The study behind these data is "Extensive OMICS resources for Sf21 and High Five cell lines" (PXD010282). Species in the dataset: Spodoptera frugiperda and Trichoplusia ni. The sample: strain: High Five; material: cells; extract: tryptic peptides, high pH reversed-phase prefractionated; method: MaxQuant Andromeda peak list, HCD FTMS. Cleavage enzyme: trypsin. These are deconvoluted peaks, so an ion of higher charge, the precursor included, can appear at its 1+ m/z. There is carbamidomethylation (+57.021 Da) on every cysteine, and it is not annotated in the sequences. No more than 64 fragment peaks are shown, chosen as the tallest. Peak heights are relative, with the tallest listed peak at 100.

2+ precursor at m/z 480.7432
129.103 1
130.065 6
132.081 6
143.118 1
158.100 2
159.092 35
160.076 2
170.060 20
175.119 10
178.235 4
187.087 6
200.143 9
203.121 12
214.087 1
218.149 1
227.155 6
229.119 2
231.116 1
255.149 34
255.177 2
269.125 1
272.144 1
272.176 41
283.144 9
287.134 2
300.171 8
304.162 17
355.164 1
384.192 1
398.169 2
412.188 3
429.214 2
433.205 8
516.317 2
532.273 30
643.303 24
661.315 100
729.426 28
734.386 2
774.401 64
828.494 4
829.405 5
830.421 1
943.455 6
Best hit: WLEVEER, likely, 65%; WIEVEER, unlikely, 35%
The I/L forms fit the peaks equally well.
Measured neutral mass: 959.472 Da
Ion assignments (first sequence): 175.119 y1; 304.162 y2; 433.205 y3; 532.273 y4; 661.315 y5; 774.401 y6; 300.171 b2; 429.214 b3; 287.134 y2-NH3; 643.303 y5-H2O; 272.176 a2; 229.119 internal EV; 159.092 imm. W